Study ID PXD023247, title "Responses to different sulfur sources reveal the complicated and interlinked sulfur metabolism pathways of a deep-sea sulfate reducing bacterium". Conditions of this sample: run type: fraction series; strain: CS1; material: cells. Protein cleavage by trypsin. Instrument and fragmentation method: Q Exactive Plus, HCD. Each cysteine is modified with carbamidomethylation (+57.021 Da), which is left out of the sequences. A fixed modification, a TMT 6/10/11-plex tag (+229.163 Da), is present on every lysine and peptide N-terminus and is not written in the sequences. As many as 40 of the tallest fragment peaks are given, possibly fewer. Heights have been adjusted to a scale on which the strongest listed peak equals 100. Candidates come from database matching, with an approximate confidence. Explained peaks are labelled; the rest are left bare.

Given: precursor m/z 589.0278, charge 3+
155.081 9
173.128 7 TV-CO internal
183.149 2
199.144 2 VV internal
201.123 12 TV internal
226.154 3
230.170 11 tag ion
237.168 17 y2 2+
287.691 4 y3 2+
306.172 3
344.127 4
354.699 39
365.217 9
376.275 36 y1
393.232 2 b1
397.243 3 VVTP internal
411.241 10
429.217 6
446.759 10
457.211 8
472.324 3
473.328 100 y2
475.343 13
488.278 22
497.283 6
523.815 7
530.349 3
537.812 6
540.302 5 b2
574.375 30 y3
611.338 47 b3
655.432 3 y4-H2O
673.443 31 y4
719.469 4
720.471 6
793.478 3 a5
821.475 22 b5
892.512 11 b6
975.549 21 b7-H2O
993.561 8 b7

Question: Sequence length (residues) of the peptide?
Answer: The peptide has 12 residues.

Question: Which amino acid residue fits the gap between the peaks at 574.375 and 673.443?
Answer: It works out to 99.068, which fits valine (V) (residue mass 99.068).

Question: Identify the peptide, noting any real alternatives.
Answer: YFAPIATVVTPK, 99%

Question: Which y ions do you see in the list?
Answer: y1, y2, y3 and y4.

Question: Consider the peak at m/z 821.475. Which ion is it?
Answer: m/z 821.475 represents b5, namely the first 5 residues (YFAPI), charge 1+.

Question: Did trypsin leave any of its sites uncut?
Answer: None present.